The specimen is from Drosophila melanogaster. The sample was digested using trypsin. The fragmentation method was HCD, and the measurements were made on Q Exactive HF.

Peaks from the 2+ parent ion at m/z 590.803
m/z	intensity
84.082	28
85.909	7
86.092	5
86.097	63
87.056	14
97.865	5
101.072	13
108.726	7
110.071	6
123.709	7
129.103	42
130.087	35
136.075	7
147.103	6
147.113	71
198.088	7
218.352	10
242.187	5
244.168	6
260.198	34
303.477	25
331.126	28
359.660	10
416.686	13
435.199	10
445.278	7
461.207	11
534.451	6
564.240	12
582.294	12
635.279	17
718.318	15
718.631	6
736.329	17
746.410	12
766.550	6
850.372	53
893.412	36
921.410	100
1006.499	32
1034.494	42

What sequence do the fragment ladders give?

Precursor at m/z 590.803 and 2+, hence neutral mass 1179.591 Da.

y series, C-terminal end first, starting from the mass of water plus a proton (19.018):
y1 147.113: +128.095 = K
y2 260.198: +113.085 = L/I
y4 445.278: +185.080 = a gap (could be A + N, or G + Q, in either order)
y 746.410: +301.132 = an unread stretch
Gap between the last y ion and the whole peptide (MH+): 434.19 = an unread stretch

b ladder, read from the N-terminal end, beginning with a proton (1.007):
b 435.199: +434.192 = an unread stretch
b 564.240: +129.041 = E
b 635.279: +71.039 = A
b 736.329: +101.050 = T
b 850.372: +114.043 = N
b 921.410: +71.038 = A
b 1034.494: +113.084 = L/I
From the final b ion to the full peptide (MH+, water subtracted): 128.09 = K

Together the steps give <434.192>EATNALK, with each open stretch written as its mass. Any L could be I.

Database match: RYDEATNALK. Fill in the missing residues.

434.192: RYD, 434.191 by calculation
Its calculated mass is 1179.588 Da, and the precursor gives 1179.591.

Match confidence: near certain, 99%
Annotation: y1 +K = 147.113 | y2 +L = 260.198 | y4 +NA = 445.278 | y7 +EAT = 746.410 | b3 +RYD = 435.199 | b4 +E = 564.240 | b5 +A = 635.279 | b6 +T = 736.329 | b7 +N = 850.372 | b8 +A = 921.410 | b8^2 = 461.207 | b9 +L = 1034.494 | y1-H2O = 129.103 | y1-NH3 = 130.087 | y2-H2O = 242.187 | b6-H2O = 718.318 | b6-H2O^2 = 359.660 | b7-H2O^2 = 416.686 | a8 = 893.412 | a9 = 1006.499 | precursor-NH3^2 = 582.294 | K-NH3 immonium = 84.082 | L/I immonium = 86.097 | N immonium = 87.056 | Y immonium = 136.075